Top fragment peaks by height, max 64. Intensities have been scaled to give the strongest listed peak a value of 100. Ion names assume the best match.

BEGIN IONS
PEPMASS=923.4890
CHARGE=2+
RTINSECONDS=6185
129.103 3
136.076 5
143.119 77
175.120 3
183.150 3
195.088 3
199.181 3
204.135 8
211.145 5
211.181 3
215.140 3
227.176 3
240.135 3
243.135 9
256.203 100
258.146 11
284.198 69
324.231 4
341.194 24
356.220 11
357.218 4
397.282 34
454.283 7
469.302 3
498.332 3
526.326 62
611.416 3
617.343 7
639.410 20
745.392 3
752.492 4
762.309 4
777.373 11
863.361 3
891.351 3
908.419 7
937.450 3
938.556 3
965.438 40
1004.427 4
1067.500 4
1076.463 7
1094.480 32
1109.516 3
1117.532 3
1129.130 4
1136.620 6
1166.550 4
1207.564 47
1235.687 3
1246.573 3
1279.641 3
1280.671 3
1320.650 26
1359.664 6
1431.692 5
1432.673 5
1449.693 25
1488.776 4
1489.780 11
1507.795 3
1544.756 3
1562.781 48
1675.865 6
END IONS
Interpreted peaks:
* 204.14 = y2
* 341.19 = y3
* 454.28 = y4
* 617.34 = y5
* 777.37 = y6
* 908.42 = y7
* 965.44 = y8
* 1094.48 = y9
* 1207.56 = y10
* 1320.65 = y11
* 1449.69 = y12
* 1562.78 = y13
* 1675.87 = y14
* 284.20 = b2
* 397.28 = b3
* 526.33 = b4
* 639.41 = b5
* 752.49 = b6
* 938.56 = b8
* 129.10 = y1-H2O
* 1076.46 = y9-H2O
* 1431.69 = y12-H2O
* 1432.67 = y12-NH3
* 1544.76 = y13-H2O
* 143.12 = a1
* 256.20 = a2
* 498.33 = a4
* 611.42 = a5
* 195.09 = int. HG
* 199.18 = int. IL-CO
* 215.14 = int. LE-CO
* 227.18 = int. IL
* 243.14 = int. LE
* 356.22 = int. ILE
* 469.30 = int. ILEI
* 136.08 = imm(Y)
Call: (+57.02)-IILEIIEGMC(+57.02)YLHGK, high
Elemental formula: C83H136N20O23S2; Matched intensity: 86%; Bonds covered: 13 of 14; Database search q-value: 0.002; From protein: Receptor-interacting serine/threonine-protein kinase 1 (RIPK1, Q13546); Residues: 118-132; Protein's organism: Homo sapiens; Stretches of unproven order: G14-K15

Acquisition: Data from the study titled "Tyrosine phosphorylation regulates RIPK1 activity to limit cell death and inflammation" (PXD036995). The sample is from Homo sapiens. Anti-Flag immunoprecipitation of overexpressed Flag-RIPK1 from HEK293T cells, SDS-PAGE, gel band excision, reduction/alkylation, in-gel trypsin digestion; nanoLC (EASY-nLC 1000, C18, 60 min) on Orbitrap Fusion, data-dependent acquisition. Sample conditions: strain: HEK293T; material: cells; genotype: overexpression of Flag-tagged human RIPK1; treatment: anti-Flag pull-down of Flag-RIPK1; extract: anti-Flag immunoprecipitate, in-gel tryptic digest. Protease for the digest: trypsin. The spectra come from Orbitrap Fusion, and fragmentation was by HCD.